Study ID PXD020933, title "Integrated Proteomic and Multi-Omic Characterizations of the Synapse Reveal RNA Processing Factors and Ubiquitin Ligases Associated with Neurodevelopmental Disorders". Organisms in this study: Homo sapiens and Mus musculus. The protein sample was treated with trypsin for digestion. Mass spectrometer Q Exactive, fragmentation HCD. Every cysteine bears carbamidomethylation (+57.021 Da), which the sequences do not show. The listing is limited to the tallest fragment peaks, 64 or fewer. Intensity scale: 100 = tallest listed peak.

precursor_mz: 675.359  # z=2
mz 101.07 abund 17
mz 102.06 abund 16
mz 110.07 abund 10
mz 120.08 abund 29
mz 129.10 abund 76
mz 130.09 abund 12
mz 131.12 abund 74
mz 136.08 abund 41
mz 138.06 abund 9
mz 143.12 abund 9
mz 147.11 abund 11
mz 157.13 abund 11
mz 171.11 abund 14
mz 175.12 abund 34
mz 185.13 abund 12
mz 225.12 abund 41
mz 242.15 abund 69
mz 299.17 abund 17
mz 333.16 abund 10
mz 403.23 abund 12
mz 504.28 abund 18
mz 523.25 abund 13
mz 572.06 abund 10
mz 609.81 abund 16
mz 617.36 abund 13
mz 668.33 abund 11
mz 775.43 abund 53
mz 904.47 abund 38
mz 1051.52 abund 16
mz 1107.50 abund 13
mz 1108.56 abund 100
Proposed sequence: LQGFEGTLTAQGK
Estimated probability: 99%
Intensity explained: 67%; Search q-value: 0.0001; Observed mass: 1348.703 Da; Residues whose order the peaks leave open: L1-Q2, G6-T7, A10-G12
Interpreted peaks:
- 147.11: y1+
- 403.23: y4+
- 504.28: y5+
- 617.36: y6+
- 775.43: y8+
- 904.47: y9+
- 1051.52: y10+
- 1108.56: y11+
- 242.15: b2+
- 299.17: b3+
- 129.10: y1-H2O+
- 130.09: y1-NH3+
- 609.81: y12-H2O++
- 225.12: b2-NH3+
- 101.07: Q immonium
- 102.06: E immonium
- 120.08: F immonium